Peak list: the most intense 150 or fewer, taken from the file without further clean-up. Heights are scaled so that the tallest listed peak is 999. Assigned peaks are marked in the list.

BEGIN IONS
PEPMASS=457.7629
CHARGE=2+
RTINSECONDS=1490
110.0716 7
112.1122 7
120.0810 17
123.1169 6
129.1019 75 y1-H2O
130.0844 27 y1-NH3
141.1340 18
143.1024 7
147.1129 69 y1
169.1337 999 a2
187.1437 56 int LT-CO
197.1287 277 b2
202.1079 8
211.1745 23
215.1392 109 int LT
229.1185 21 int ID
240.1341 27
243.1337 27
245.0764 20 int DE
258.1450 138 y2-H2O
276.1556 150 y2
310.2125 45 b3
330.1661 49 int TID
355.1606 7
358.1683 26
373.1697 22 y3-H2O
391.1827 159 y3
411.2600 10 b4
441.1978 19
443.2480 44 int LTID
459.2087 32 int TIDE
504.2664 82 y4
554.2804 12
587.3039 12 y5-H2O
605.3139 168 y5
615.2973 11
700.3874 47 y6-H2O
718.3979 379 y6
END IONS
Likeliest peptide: [+26.0157]-AVLTIDEK (confidence 0.85); else none of these (confidence 0.15)
Modified residues: an acetaldehyde adduct on the N-terminus
Monoisotopic mass: 913.5120 Da
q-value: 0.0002
Observed mass: 913.511 Da
Residues the ladder does not order: A1-V2

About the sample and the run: Derived from Homo sapiens. Sample conditions: material: amniotic fluid. Proteolytic enzyme: trypsin. These spectra were measured on Orbitrap Exploris 480.